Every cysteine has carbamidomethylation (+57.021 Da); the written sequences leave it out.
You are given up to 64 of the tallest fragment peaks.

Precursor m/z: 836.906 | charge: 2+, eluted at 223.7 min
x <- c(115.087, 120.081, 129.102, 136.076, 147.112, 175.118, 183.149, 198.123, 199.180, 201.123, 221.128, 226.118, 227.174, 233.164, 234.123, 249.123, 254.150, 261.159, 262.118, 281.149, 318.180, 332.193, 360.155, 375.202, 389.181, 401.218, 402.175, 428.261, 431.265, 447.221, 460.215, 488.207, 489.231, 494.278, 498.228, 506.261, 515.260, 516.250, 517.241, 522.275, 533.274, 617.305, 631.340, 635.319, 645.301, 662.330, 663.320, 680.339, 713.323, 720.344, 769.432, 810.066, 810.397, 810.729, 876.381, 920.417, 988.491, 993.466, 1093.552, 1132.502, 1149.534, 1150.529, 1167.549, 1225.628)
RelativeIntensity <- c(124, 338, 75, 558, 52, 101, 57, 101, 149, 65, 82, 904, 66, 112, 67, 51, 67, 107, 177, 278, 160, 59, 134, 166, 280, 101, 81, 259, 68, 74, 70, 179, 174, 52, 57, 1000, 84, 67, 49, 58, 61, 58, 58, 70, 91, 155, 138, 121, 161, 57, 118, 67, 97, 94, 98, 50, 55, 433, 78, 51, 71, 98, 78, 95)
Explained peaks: 281.15 -> y(2), 506.26 -> y(4), 993.47 -> y(9), 261.16 -> b(2), 375.20 -> b(3), 522.28 -> b(4), 680.34 -> b(6), 1167.55 -> b(11), 489.23 -> y(4)-NH3, 662.33 -> b(6)-H2O, 663.32 -> b(6)-NH3, 1149.53 -> b(11)-H2O, 1150.53 -> b(11)-NH3, 233.16 -> a(2), 494.28 -> a(4), 198.12 -> internal PQ-CO, 226.12 -> internal PQ, 234.12 -> internal FN-CO, 262.12 -> internal FN, 360.16 -> internal PFD, 389.18 -> internal PQY, 460.22 -> internal APQY, 120.08 -> imm. F, 136.08 -> imm. Y
Hits:
1. LFNFSAPFDGAPQYV 0.90
PTMs: none
Elemental formula: C81H109N17O22
Calculated monoisotopic mass: 1671.7933 Da
Share of listed intensity explained: 62%
Observed mass: 1671.797 Da
Peptide ends: one end was not made by the enzyme
Stretches of unproven order: L1-F2, S5-A6, P7-A11, P12-Q13, Y14-V15

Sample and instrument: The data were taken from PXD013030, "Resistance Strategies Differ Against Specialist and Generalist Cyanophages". Experimental condition: organism: Synechococcus; treatment: cyanophage infection. Digested with trypsin. Acquisition details: instrument Q Exactive, fragmentation HCD.